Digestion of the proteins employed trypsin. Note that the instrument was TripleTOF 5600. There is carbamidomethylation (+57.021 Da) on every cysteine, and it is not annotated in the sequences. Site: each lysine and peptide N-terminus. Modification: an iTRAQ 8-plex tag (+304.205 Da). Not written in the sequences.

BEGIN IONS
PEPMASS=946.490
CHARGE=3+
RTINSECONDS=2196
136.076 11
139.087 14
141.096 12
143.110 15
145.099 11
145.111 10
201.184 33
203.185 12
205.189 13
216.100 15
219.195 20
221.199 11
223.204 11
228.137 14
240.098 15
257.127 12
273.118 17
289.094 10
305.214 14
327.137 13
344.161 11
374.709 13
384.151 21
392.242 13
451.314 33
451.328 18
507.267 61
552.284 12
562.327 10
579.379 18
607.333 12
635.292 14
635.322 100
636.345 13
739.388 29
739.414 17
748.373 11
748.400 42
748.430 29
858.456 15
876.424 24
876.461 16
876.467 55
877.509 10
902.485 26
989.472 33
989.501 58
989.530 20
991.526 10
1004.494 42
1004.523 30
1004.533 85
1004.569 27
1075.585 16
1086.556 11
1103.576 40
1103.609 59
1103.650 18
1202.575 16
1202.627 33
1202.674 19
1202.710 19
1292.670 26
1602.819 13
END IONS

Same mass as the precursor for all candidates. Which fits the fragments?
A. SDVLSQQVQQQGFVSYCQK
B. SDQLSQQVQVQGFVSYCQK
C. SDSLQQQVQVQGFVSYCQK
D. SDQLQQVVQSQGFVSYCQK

Chosen: D (SDQLQQVVQSQGFVSYCQK).

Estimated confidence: 0.99
Peak identities: b3 (635.322), b6 (1004.533), b2 (507.267), b7 (1103.609), y5 (989.501), b5 (876.467), b4 (748.400), y1 (451.314), y8 (1292.670), y4 (902.485), b8 (1202.674), y2 (579.379), internal-SQG (273.118), y3 (739.414), b5-H2O (858.456), cleaved tag (305.214), b1 (392.242), b12 (1602.819), a3 (607.333), Imm-Y (136.076), b7-NH3 (1086.556), internal-CQ (289.094)